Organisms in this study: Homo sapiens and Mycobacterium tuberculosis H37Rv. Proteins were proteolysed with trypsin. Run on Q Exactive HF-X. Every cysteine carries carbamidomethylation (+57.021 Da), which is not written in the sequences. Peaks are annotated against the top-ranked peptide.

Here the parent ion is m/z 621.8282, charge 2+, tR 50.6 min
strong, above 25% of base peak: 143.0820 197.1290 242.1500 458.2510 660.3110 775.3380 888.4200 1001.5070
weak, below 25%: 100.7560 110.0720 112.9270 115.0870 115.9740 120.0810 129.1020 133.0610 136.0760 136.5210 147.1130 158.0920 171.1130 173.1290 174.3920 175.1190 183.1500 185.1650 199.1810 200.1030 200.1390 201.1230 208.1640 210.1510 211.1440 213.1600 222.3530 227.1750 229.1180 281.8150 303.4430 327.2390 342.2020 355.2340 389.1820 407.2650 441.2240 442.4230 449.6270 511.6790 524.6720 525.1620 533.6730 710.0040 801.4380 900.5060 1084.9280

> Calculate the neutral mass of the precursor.
1241.642 Da = 2 × (m/z − 1.00728).

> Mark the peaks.
175.12 = y1 +R, 458.25 = y3 +PW, 660.31 = y5 +SD, 775.34 = y6 +D, 888.42 = y7 +L, 1001.51 = y8 +I, 143.08 = b2 +AA, 242.15 = b3 +V, 355.23 = b4 +I, 158.09 = y1-NH3, 441.22 = y3-NH3, 115.09 = a2, 327.24 = a4, 171.11 = internal AV, 185.17 = internal VI-CO, 199.18 = internal IL-CO, 201.12 = internal LD-CO, 213.16 = internal VI, 227.18 = internal IL, 229.12 = internal LD, 342.20 = internal ILD

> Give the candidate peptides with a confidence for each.
AAVILDSDPWR
Match probability: 99%

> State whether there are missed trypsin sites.
Count: 0.

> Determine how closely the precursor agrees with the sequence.
Computed m/z 621.8275, giving +1.1 ppm error.

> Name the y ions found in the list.
y1, y3, y5, y6, y7 and y8.

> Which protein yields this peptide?
Probable FEIII-dicitrate-binding periplasmic lipoprotein FecB (fecB, O53291, Mycobacterium tuberculosis), residues 307 to 317.